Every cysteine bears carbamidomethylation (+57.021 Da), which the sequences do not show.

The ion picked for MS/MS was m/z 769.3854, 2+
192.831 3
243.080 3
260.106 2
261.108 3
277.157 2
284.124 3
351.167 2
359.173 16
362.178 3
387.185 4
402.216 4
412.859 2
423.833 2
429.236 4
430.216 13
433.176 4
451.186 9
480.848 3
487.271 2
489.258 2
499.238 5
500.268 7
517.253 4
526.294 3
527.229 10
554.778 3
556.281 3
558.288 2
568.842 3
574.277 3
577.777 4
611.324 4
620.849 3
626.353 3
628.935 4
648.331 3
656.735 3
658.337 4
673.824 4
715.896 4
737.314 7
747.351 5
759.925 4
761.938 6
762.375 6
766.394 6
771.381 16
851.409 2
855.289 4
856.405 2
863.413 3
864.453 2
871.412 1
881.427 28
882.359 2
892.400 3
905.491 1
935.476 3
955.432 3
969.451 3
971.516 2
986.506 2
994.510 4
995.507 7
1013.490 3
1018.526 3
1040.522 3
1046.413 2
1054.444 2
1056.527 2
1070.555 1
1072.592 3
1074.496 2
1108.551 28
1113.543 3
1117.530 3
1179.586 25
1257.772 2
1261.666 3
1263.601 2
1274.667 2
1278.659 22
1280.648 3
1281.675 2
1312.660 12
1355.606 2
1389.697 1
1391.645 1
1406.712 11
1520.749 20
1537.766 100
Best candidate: MQVANIDK(+86.04)FEEK
Conf.: likely, 80%
Close rivals: MQVANIDKFEEK(+86.04) - long shot, 10%
From protein: Mitochondrial inner membrane m-AAA protease component paraplegin (Spg7, Q3ULF4); Measured neutral mass: 1536.756 Da
Assigned peaks for the leading candidate:
243.080 → b2-NH3+
260.106 → b2+
359.173 → b3+
387.185 → y3-H2O+
402.216 → a4+
430.216 → b4+
527.229 → b5-NH3+
554.778 → y8++
766.394 → y5+
863.413 → y6-H2O+
881.427 → y6+
986.506 → b8+
994.510 → y7+
1108.551 → y8+
1179.586 → y9+
1278.659 → y10+
1389.697 → y11-NH3+
1391.645 → b11+
1406.712 → y11+

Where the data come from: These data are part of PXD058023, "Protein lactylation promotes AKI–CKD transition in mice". The sample analysed here came from Mus musculus. Sample details: material: kidney. Enzyme used for proteolysis: trypsin. The measurements were made on timsTOF Pro. Fragments with a clear isotope pattern were recalculated as singly charged ions.